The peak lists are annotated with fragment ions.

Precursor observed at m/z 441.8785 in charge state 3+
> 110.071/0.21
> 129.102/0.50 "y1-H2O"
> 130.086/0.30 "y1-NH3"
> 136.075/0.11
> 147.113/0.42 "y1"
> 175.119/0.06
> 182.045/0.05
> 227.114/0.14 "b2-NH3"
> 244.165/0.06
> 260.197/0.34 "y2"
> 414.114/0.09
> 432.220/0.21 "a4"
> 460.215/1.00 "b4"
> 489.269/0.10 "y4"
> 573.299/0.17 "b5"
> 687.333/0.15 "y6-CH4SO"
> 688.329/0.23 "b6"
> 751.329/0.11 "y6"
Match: SRSEIDM(+15.99)NDIK (very strong, 99%)
Mods: oxidation on M7
Calculated mass: 1322.6136 Da
Mass error: +0.0 ppm
Bond coverage: 6 of 10
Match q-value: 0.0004
Source protein: Annexin A1 (ANXA1, P04083)
Position in protein: 302-312
Taxon: Homo sapiens
Cleavage: one end was not made by the enzyme

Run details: Species of origin: Homo sapiens. Sample details: material: neutrophil extracellular trap proteins (nuclease-released); treatment: PMA (phorbol 12-myristate 13-acetate); dose: 50 nM; time: 4 h stimulation; medium: RPMI 1640 with 2% human AB serum. The peptides result from digestion with trypsin. The experiment used Q Exactive as its mass spectrometer.